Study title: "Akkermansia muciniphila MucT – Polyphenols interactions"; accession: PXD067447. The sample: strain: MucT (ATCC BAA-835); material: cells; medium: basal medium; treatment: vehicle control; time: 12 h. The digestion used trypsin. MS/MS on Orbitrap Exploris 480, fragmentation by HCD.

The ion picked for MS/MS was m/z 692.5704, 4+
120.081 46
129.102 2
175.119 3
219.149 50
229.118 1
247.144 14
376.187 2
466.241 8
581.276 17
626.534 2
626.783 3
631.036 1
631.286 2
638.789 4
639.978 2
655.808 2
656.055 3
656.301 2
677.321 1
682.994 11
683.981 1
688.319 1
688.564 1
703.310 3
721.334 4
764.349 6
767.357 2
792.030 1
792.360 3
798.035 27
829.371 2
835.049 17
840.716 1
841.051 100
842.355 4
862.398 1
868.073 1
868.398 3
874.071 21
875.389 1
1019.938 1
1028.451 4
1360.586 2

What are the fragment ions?
841.051: y21+++ | 219.149: a2 | 120.081: F immonium | 798.035: y20+++ | 874.071: y22+++ | 247.144: b2 | 682.994: y17+++ | 466.241: y4 | 764.349: y19+++ | 721.334: y18+++ | 638.789: y11++ | 703.310: y12++ | 656.055: y22++++ iso1 | 175.119: y1 | 767.357: y13++ | 639.978: y16+++ | 376.187: b3 | 631.286: y21++++ iso1 | 655.808: y22++++ | 656.301: y22++++ iso2 | 688.319: parent-NH3++++ | 631.036: y21++++ | 688.564: parent-NH3++++ iso1 | 229.118: internal VE

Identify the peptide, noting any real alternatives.
FVETEDEREVKEDGYFRGDSGFR, 98%